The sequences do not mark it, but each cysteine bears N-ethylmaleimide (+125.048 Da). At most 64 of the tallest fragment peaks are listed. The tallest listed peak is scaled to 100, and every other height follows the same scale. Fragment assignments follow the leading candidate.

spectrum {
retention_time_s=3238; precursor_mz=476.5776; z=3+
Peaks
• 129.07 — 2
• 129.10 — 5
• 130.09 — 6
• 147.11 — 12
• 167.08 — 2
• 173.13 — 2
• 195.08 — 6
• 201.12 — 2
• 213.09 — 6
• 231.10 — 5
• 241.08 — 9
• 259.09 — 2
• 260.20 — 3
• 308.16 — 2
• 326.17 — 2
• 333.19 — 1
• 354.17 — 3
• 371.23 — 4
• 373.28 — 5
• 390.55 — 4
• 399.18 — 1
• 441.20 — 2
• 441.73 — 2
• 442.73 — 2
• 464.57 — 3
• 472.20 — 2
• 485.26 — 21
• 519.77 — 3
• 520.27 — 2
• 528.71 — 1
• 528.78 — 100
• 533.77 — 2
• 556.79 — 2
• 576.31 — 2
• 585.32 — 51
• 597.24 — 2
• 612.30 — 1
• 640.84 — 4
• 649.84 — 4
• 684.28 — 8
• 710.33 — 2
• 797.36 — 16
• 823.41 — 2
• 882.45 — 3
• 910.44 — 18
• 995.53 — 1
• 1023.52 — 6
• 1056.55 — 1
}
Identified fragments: 147.11 (y1+ +K), 260.20 (y2+ +I), 373.28 (y3+ +L), 371.23 (y6++ +RPD), 485.26 (y7++ +C), 1056.55 (y8+ +S), 528.78 (y8++), 585.32 (y9++ +L), 390.55 (y9+++), 649.84 (y10++ +E), 259.09 (b2+ +EE), 129.10 (y1-H2O+), 130.09 (y1-NH3+), 519.77 (y8-H2O++), 520.27 (y8-NH3++), 576.31 (y9-H2O++), 640.84 (y10-H2O++), 241.08 (b2-H2O+), 354.17 (b3-H2O+), 441.20 (b4-H2O+), 231.10 (a2+), 173.13 (internal-LS-CO), 201.12 (internal-LS), 213.09 (internal-PD), 326.17 (internal-PDL), 472.20 (internal-SCR), 597.24 (internal-CRPD)
Top candidate: EELSCRPDLIK 0.99
Calculated mass: 1426.7126 Da | Precursor error: -1.2 ppm | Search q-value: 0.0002

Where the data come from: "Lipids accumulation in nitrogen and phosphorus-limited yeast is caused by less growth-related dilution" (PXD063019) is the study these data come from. The study covers Yarrowia lipolytica and Rhodotorula toruloides. Recorded for this sample: strain: IFO0880; material: cells; method: label-free data-dependent acquisition, Orbitrap Fusion Lumos. Proteolytic enzyme: trypsin. Ions fragmented via HCD.